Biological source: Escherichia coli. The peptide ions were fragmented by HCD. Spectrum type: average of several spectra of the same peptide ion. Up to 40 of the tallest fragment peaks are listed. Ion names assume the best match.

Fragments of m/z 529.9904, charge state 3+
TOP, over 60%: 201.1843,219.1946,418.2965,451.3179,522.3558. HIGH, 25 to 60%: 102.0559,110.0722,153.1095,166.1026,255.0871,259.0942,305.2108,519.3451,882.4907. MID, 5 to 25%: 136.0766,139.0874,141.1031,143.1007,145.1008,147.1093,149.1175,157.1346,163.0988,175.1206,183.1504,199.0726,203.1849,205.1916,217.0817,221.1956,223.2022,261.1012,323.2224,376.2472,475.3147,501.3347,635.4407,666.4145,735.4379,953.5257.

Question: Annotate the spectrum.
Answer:
y1 +K[iTRAQ8plex]: 451.3179
y2 +A: 522.3558
y3 +L: 635.4407
b1 +[iTRAQ8plex]-L: 418.2965
b2 +T: 519.3451
b3 +F: 666.4145
b5 +SE: 882.4907
b6 +A: 953.5257
b2-H2O: 501.3347
b4-H2O: 735.4379
Imm-E: 102.0559
cleaved tag: 305.2108

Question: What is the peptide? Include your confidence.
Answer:
#1 [iTRAQ8plex]-LTFSEALAK[iTRAQ8plex] (prob. 99%)

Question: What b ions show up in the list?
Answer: b1, b2, b3, b5 and b6.